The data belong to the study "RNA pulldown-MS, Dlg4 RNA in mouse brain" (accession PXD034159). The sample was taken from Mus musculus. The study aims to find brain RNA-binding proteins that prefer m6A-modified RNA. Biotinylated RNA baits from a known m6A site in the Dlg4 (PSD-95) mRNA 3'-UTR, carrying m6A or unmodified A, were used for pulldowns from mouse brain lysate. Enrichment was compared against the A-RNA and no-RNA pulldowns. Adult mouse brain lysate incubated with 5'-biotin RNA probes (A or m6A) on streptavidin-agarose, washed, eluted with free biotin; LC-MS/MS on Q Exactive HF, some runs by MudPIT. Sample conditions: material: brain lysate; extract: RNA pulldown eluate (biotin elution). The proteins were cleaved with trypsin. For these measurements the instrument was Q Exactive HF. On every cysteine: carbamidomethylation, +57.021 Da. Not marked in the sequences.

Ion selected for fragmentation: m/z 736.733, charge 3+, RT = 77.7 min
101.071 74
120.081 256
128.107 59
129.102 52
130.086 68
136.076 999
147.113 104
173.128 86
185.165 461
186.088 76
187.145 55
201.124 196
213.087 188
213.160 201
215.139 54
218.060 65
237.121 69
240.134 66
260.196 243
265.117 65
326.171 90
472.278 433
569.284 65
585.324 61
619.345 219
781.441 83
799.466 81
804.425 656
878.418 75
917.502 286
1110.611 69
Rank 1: LVDGSLLTLDTYLGQFPDIK [probable]
Modifications: none | Elemental formula: C102H162N22O32 | Theoretical neutral mass: 2207.1726 Da | Share of listed intensity explained: 94% | Bond coverage: 9 of 19 | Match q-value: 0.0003
Explained peaks:
  147.11 y1 +K
  260.20 y2 +I
  472.28 y4 +PD
  619.35 y5 +F
  804.43 y7 +GQ
  917.50 y8 +L
  213.16 b2 +LV
  585.32 b6
  799.47 b8 +LT
  129.10 y1-H2O
  130.09 y1-NH3
  781.44 b8-H2O
  1110.61 b11-H2O
  185.17 a2
  173.13 SL-CO internal
  186.09 GQ internal
  187.15 LT-CO internal
  201.12 SL internal
  213.09 PD internal
  215.14 LT internal
  237.12 TY-CO internal
  265.12 TY internal
  326.17 PDI internal
  101.07 immonium Q
  120.08 immonium F
  136.08 immonium Y